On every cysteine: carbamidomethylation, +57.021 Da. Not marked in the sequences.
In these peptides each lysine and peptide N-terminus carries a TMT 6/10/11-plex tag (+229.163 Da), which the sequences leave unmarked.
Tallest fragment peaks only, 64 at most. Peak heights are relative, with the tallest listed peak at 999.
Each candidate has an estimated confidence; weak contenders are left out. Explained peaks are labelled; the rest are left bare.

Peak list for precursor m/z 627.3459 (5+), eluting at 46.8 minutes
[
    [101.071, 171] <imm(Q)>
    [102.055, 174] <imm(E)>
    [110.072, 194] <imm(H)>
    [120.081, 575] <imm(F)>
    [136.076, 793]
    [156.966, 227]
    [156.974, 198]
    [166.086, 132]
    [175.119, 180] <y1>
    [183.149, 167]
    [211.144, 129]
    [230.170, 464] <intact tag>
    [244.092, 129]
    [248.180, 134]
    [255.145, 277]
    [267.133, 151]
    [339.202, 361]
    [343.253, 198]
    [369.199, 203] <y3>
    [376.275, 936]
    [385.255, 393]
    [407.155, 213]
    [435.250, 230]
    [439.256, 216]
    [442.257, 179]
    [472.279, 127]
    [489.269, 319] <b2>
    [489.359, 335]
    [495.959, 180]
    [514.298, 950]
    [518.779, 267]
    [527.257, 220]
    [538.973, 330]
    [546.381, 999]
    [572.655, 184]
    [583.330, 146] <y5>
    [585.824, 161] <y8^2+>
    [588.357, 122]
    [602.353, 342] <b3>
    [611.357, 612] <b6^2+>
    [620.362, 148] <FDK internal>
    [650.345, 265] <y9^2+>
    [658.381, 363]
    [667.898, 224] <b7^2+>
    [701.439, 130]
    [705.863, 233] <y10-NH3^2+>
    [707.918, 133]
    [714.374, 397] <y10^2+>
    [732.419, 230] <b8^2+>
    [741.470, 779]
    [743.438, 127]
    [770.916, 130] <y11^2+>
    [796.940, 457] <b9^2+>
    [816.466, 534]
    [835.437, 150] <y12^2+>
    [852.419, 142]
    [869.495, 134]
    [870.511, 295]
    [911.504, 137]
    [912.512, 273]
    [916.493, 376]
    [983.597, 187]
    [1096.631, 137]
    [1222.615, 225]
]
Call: MQLFDKLEEIQEKDDTIHGR
How sure: 0.99
PTMs: only the fixed ones | Error: +1.2 ppm | Matched intensity: 31% | Backbone bonds with an ion: 12 of 19 | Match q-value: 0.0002 | Source protein: Small ribosomal subunit protein bS1 (DQK91_03295, A0A6P1ZKT8) | Location: 108-127 | Protein's organism: Oceanidesulfovibrio marinus | Measured neutral mass: 3131.693 Da | Residues the ladder does not order: M1-Q2, F4-K6, K13-D15, T16-I17, H18-G19
Another precursor seems to contribute: LGIIDELPR [z=2] - 385.255 -> y3, 514.298 -> y4, 741.470 -> b5, 870.511 -> b6, 912.512 -> y8, 983.597 -> b7

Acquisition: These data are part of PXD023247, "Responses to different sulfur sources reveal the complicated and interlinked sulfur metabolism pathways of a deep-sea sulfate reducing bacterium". Source organism: Oceanidesulfovibrio marinus. Conditions of this sample: run type: fraction series; strain: CS1; material: cells. Proteins were digested with trypsin. MS2 spectra: HCD, acquired on Q Exactive Plus.